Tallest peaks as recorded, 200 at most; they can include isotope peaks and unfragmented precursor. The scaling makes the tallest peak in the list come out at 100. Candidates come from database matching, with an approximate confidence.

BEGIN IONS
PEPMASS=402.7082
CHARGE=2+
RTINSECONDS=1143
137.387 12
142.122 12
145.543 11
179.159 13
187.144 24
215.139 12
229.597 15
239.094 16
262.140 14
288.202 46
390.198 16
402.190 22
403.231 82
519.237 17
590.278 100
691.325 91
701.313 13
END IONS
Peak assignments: y2 at 262.140; y3 at 390.198; y4 at 519.237; y5 at 590.278; y6 at 691.325; b2 at 215.139; a2 at 187.144
Peptide matches:
1) LTAEQDK: firm, 99%
Theoretical neutral mass: 803.4025 Da
Error: -0.8 ppm
Bonds covered: 5 of 6
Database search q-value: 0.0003
Taxon: Vibrio cholerae
Residues the ladder does not order: D6-K7

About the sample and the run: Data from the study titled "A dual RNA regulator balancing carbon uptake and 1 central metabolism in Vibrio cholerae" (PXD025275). Taxonomy: Vibrio cholerae O1 biovar El Tor str. N16961. Sample conditions: material: cell lysate immunoprecipitate; genotype: wild type with empty vector control; treatment: anti-FLAG pull-down; medium: LB; time: mid-log phase. Digestion enzyme: trypsin. The fragmentation method was HCD, and the measurements were made on Q Exactive Plus.